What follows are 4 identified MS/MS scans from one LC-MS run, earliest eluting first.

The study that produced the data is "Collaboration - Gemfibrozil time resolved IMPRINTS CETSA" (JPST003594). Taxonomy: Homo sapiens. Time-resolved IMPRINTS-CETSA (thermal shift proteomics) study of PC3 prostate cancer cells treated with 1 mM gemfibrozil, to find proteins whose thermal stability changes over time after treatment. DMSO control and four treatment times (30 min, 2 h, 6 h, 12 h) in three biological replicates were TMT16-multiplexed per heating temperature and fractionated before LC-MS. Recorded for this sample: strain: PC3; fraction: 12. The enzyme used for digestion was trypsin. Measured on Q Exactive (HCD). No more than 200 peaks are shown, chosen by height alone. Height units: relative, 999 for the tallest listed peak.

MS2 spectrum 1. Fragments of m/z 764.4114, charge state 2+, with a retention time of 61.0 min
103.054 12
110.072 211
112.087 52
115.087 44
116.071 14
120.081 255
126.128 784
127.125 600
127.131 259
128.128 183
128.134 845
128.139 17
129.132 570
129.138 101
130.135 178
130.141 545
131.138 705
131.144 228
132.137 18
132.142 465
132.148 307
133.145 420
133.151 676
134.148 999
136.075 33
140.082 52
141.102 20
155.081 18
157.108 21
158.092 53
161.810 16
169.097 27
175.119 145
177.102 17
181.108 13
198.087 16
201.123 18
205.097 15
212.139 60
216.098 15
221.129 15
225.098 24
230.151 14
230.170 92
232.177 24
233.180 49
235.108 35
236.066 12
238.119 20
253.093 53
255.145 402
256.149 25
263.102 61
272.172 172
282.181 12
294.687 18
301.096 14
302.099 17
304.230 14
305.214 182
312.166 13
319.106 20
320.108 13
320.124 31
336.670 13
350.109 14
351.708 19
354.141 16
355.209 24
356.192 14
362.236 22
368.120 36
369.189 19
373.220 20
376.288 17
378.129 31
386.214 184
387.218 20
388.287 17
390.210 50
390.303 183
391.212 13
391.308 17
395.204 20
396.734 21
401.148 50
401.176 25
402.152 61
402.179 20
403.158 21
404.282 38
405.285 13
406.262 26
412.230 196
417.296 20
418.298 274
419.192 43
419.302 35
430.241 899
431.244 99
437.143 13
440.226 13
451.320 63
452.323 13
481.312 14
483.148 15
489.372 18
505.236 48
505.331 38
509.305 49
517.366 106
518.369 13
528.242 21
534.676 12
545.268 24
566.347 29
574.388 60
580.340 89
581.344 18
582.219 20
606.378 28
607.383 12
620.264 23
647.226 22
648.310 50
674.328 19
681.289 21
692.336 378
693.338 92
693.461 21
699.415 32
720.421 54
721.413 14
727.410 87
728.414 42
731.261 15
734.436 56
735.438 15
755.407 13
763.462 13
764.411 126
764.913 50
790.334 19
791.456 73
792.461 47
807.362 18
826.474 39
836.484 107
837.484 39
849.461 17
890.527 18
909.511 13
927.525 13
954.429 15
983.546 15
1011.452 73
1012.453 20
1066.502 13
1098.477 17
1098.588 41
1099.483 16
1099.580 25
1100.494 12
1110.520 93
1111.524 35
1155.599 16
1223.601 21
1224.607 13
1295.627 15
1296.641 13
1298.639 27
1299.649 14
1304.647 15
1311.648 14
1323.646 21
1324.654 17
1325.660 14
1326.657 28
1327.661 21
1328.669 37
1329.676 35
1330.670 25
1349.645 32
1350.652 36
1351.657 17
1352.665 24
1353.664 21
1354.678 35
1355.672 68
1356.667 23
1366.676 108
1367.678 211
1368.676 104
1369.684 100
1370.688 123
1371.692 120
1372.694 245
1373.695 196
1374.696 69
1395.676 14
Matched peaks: 175.119 is y1; 272.172 is y2; 373.220 is y3; 430.241 is y4; 545.268 is y5; 692.336 is y6; 807.362 is y7; 954.429 is y8; 1011.452 is y9; 1110.520 is y10; 418.298 is b1; 517.366 is b2; 574.388 is b3; 836.484 is b5; 983.546 is b6; 1098.588 is b7; 1155.599 is b8; 157.108 is y1-H2O; 158.092 is y1-NH3; 255.145 is y2-NH3; 355.209 is y3-H2O; 356.192 is y3-NH3; 412.230 is y4-H2O; 528.242 is y5-NH3; 674.328 is y6-H2O; 790.334 is y7-NH3; 390.303 is a1; 489.372 is a2; 755.407 is precursor-H2O++; 764.411 is precursor++; 177.102 is int. GF-CO; 205.097 is int. GF; 235.108 is int. FD-CO; 263.102 is int. FD; 320.124 is int. GFD; 378.129 is int. DFD; 419.192 is int. VGFD; 112.087 is Imm-R-NH3; 120.081 is Imm-F; 305.214 is whole tag; 126.128 is reporter ion; 127.125 is reporter ion; 127.131 is reporter ion; 128.128 is reporter ion; 128.134 is reporter ion; 128.139 is reporter ion; 129.132 is reporter ion; 129.138 is reporter ion; 130.135 is reporter ion; 130.141 is reporter ion; 131.138 is reporter ion; 131.144 is reporter ion; 132.137 is reporter ion; 132.142 is reporter ion; 132.148 is reporter ion; 133.145 is reporter ion; 133.151 is reporter ion; 134.148 is reporter ion; 256.149 is y2-NH3 iso1; 391.308 is a1 iso1; 419.302 is b1 iso1; 431.244 is y4 iso1; 518.369 is b2 iso1; 693.338 is y6 iso1; 764.913 is precursor++ iso1; 837.484 is b5 iso1; 1012.453 is y9 iso1; 1111.524 is y10 iso1
Candidate: (+304.21)-IVGFDFDGTPR 99%
PTMs: a TMTpro tag on the N-terminus
Molecular formula: C64[13C]7H107N15[15N]2O20
Bonds covered: 10 of 10
Species: Homo sapiens

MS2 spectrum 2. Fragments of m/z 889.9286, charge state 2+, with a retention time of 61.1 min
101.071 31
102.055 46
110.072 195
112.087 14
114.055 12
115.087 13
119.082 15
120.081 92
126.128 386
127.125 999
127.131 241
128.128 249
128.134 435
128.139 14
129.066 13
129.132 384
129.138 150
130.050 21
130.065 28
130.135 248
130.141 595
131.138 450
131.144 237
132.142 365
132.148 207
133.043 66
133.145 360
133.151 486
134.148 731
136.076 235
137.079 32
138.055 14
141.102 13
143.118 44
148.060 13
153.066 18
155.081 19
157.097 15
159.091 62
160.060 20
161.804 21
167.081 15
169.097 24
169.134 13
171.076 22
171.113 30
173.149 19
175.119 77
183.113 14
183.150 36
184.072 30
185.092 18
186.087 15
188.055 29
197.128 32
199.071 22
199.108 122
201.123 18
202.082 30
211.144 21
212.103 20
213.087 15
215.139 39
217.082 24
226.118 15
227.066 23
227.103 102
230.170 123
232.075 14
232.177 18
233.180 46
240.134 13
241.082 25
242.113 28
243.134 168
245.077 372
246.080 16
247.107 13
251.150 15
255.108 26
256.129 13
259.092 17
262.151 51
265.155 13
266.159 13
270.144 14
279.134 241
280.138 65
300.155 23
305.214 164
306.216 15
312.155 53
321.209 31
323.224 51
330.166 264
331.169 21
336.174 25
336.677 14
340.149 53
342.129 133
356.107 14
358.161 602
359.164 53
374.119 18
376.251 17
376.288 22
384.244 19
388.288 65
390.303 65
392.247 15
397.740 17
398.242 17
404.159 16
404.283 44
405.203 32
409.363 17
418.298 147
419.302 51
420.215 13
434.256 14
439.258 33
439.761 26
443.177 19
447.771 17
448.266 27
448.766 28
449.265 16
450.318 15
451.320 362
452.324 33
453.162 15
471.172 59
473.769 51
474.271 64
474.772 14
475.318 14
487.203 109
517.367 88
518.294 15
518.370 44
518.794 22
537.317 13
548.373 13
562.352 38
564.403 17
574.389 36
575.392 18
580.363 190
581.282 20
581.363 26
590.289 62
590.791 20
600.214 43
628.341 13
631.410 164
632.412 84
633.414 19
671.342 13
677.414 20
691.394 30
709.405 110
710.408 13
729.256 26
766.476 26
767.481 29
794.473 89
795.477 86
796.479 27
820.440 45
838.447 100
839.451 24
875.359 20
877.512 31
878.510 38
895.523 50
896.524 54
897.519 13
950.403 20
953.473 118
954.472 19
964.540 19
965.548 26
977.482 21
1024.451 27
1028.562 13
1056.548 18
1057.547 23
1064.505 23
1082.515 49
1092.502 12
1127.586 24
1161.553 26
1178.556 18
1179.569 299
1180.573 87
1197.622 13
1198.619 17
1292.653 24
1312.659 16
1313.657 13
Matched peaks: 451.320 is y1; 580.363 is y2; 709.405 is y3; 838.447 is y4; 953.473 is y5; 1082.515 is y6; 1179.569 is y7; 590.289 is y7++; 1292.653 is y8; 245.077 is b2; 358.161 is b3; 487.203 is b4; 562.352 is y2-H2O; 691.394 is y3-H2O; 820.440 is y4-H2O; 1064.505 is y6-H2O; 1161.553 is y7-H2O; 581.282 is y7-H2O++; 227.066 is b2-H2O; 340.149 is b3-H2O; 102.055 is a1; 217.082 is a2; 330.166 is a3; 183.150 is int. LP-CO; 199.108 is int. PE-CO; 211.144 is int. LP; 215.139 is int. LE-CO; 227.103 is int. PE; 241.082 is int. EE-H2O; 243.134 is int. LE; 259.092 is int. EE; 342.129 is int. PED; 356.107 is int. EDE-H2O; 374.119 is int. EDE; 471.172 is int. PEDE; 600.214 is int. PEDEE; 729.256 is int. PEDEEE; 305.214 is whole tag; 126.128 is reporter ion; 127.125 is reporter ion; 127.131 is reporter ion; 128.128 is reporter ion; 128.134 is reporter ion; 128.139 is reporter ion; 129.132 is reporter ion; 129.138 is reporter ion; 130.135 is reporter ion; 130.141 is reporter ion; 131.138 is reporter ion; 131.144 is reporter ion; 132.142 is reporter ion; 132.148 is reporter ion; 133.145 is reporter ion; 133.151 is reporter ion; 134.148 is reporter ion; 246.080 is b2 iso1; 306.216 is whole tag iso1; 331.169 is a3 iso1; 359.164 is b3 iso1; 452.324 is y1 iso1; 581.363 is y2 iso1; 590.791 is y7++ iso1; 710.408 is y3 iso1; 839.451 is y4 iso1; 954.472 is y5 iso1; 1180.573 is y7 iso1
Candidate: EDLELPEDEEEK(+304.21) 99%
PTMs: a TMTpro tag on K12
Molecular formula: C69[13C]7H120N14[15N]2O32
Bonds covered: 10 of 11
Species: Homo sapiens

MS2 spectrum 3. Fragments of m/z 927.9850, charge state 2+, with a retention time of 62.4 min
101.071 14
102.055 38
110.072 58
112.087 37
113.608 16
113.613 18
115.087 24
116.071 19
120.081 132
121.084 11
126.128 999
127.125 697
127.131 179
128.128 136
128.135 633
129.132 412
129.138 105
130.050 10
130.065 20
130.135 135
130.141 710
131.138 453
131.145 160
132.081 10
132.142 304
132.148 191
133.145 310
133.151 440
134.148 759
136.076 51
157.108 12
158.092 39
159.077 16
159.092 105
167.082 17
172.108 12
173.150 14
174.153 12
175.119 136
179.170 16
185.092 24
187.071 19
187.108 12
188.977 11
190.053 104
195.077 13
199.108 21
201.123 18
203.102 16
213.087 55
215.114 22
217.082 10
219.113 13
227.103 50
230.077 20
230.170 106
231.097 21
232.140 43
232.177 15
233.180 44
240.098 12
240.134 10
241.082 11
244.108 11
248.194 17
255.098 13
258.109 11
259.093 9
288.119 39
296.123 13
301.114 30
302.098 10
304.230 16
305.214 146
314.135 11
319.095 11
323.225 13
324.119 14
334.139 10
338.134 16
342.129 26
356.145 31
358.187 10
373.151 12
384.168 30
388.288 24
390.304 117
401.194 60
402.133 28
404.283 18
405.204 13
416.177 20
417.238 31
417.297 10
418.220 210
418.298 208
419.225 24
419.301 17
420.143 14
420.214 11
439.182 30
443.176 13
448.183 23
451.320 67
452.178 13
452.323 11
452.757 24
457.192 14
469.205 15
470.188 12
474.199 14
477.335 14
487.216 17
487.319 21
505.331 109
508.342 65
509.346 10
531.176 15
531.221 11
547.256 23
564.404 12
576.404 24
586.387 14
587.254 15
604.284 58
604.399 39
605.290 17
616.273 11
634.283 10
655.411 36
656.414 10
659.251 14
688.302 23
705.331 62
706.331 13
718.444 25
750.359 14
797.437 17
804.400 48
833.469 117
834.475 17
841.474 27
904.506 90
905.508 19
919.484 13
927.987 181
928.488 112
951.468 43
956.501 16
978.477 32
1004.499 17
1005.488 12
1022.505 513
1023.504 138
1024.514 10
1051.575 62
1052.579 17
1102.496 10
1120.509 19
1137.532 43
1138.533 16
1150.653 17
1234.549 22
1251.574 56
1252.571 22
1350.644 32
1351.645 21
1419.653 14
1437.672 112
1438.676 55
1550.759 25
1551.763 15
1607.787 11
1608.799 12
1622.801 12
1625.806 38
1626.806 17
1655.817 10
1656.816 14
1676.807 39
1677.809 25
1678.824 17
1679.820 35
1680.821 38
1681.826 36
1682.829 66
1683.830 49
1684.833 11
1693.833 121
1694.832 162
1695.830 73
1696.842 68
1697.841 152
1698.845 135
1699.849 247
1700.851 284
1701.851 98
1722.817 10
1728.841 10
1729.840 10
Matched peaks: 175.119 is y1; 232.140 is y2; 418.220 is y3; 604.284 is y5; 705.331 is y6; 804.400 is y7; 951.468 is y8; 1022.505 is y9; 1137.532 is y10; 1251.574 is y11; 1350.644 is y12; 1437.672 is y13; 418.298 is b1; 505.331 is b2; 604.399 is b3; 718.444 is b4; 833.469 is b5; 904.506 is b6; 1051.575 is b7; 1150.653 is b8; 157.108 is y1-H2O; 158.092 is y1-NH3; 215.114 is y2-NH3; 401.194 is y3-NH3; 587.254 is y5-NH3; 688.302 is y6-NH3; 1004.499 is y9-H2O; 1005.488 is y9-NH3; 1120.509 is y10-NH3; 1234.549 is y11-NH3; 1419.653 is y13-H2O; 487.319 is b2-H2O; 586.387 is b3-H2O; 390.304 is a1; 477.335 is a2; 576.404 is a3; 927.987 is precursor++; 159.077 is int. TG; 187.071 is int. DA; 187.108 is int. SV; 201.123 is int. VT; 219.113 is int. AF; 230.077 is int. ND; 244.108 is int. WG; 288.119 is int. TGE; 301.114 is int. NDA; 334.139 is int. DAF; 373.151 is int. GEW; 416.177 is int. SVND; 448.183 is int. NDAF; 474.199 is int. TGEW; 102.055 is Imm-E; 112.087 is Imm-R-NH3; 120.081 is Imm-F; 159.092 is Imm-W; 305.214 is whole tag; 126.128 is reporter ion; 127.125 is reporter ion; 127.131 is reporter ion; 128.128 is reporter ion; 128.135 is reporter ion; 129.132 is reporter ion; 129.138 is reporter ion; 130.135 is reporter ion; 130.141 is reporter ion; 131.138 is reporter ion; 131.145 is reporter ion; 132.142 is reporter ion; 132.148 is reporter ion; 133.145 is reporter ion; 133.151 is reporter ion; 134.148 is reporter ion; 121.084 is Imm-F iso1; 419.225 is y3 iso1; 419.301 is b1 iso1; 605.290 is y5 iso1; 706.331 is y6 iso1; 834.475 is b5 iso1; 905.508 is b6 iso1; 928.488 is precursor++ iso1; 1023.504 is y9 iso1; 1024.514 is y9 iso2; 1052.579 is b7 iso1; 1138.533 is y10 iso1; 1252.571 is y11 iso1; 1351.645 is y12 iso1; 1438.676 is y13 iso1
Candidate: (+304.21)-LSVNDAFVTGEWGR 99%
PTMs: a TMTpro tag on the N-terminus
Molecular formula: C77[13C]7H128N20[15N]2O25
Bonds covered: 12 of 13
Species: Homo sapiens

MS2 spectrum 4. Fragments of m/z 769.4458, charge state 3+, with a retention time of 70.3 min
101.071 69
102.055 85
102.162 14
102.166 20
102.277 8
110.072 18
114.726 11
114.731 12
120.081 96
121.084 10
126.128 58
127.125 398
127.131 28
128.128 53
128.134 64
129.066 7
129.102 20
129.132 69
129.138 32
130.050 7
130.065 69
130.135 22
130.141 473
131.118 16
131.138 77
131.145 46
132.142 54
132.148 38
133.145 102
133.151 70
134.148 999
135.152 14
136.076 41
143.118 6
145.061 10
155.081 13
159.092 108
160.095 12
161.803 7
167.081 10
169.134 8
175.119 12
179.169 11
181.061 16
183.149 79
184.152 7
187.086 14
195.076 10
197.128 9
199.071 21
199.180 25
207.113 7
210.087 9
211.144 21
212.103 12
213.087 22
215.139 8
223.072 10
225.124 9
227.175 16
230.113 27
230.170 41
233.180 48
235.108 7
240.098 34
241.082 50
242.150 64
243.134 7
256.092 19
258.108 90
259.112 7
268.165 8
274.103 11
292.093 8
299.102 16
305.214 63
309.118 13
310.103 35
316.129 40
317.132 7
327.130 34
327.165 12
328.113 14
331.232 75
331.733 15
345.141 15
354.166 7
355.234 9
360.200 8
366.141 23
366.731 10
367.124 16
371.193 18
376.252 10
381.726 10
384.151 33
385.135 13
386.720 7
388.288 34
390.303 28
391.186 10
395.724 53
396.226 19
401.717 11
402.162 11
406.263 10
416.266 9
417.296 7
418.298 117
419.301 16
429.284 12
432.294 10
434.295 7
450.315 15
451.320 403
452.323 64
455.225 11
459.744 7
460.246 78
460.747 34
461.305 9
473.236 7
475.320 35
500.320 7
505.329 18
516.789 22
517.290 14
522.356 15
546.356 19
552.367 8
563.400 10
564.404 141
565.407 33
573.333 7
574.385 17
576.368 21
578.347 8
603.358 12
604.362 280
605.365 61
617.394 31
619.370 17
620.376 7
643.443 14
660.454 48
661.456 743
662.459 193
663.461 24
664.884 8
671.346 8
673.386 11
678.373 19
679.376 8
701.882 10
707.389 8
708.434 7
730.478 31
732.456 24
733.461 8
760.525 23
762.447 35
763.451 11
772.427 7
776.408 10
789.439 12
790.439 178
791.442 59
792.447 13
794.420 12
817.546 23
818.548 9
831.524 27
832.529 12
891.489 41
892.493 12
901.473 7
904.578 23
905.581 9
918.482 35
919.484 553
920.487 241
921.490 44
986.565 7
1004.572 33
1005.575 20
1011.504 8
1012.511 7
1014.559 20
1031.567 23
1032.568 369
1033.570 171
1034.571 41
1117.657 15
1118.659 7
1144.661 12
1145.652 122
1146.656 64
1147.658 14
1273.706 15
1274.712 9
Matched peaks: 451.320 is y1; 564.404 is y2; 661.456 is y3; 331.232 is y3++; 760.525 is y4; 817.546 is y5; 904.578 is y6; 418.298 is b1; 475.320 is b2; 604.362 is b3; 790.439 is b4; 919.484 is b5; 1032.568 is b6; 1145.652 is b7; 1273.706 is b8; 434.295 is y1-NH3; 643.443 is y3-H2O; 1144.661 is y8-NH3; 772.427 is b4-H2O; 901.473 is b5-H2O; 1014.559 is b6-H2O; 390.303 is a1; 576.368 is a3; 762.447 is a4; 891.489 is a5; 1004.572 is a6; 1117.657 is a7; 145.061 is int. SG; 169.134 is int. VP-CO; 183.149 is int. PL-CO; 197.128 is int. VP; 199.180 is int. LI-CO; 211.144 is int. PL; 215.139 is int. EL-CO; 225.124 is int. EL-H2O; 227.175 is int. LI; 230.113 is int. QE-CO; 240.098 is int. QE-H2O; 242.150 is int. IQ; 243.134 is int. EL; 256.092 is int. ESG-H2O; 258.108 is int. QE; 274.103 is int. ESG; 316.129 is int. EW; 327.130 is int. QES-H2O; 345.141 is int. QES; 355.234 is int. LIQ; 371.193 is int. IQE; 402.162 is int. QESG; 101.071 is Imm-Q; 102.055 is Imm-E; 159.092 is Imm-W; 305.214 is whole tag; 126.128 is reporter ion; 127.125 is reporter ion; 127.131 is reporter ion; 128.128 is reporter ion; 128.134 is reporter ion; 129.132 is reporter ion; 129.138 is reporter ion; 130.135 is reporter ion; 130.141 is reporter ion; 131.138 is reporter ion; 131.145 is reporter ion; 132.142 is reporter ion; 132.148 is reporter ion; 133.145 is reporter ion; 133.151 is reporter ion; 134.148 is reporter ion; 135.152 is reporter ion; 160.095 is Imm-W iso1; 184.152 is int. PL-CO iso1; 259.112 is int. QE iso1; 317.132 is int. EW iso1; 331.733 is y3++ iso1; 419.301 is b1 iso1; 452.323 is y1 iso1; 565.407 is y2 iso1; 605.365 is b3 iso1; 662.459 is y3 iso1; 663.461 is y3 iso2; 763.451 is a4 iso1; 791.442 is b4 iso1; 792.447 is b4 iso2; 818.548 is y5 iso1; 892.493 is a5 iso1; 905.581 is y6 iso1; 920.487 is b5 iso1; 921.490 is b5 iso2; 1005.575 is a6 iso1; 1033.570 is b6 iso1; 1034.571 is b6 iso2; 1118.659 is a7 iso1; 1146.656 is b7 iso1; 1147.658 is b7 iso2; 1274.712 is b8 iso1
Candidate: (+304.21)-IGEWELIQESGVPLK(+304.21) 99%
PTMs: a TMTpro tag on the N-terminus and a TMTpro tag on K15
Molecular formula: C94[13C]14H174N20[15N]4O30
Bonds covered: 14 of 14
Species: Homo sapiens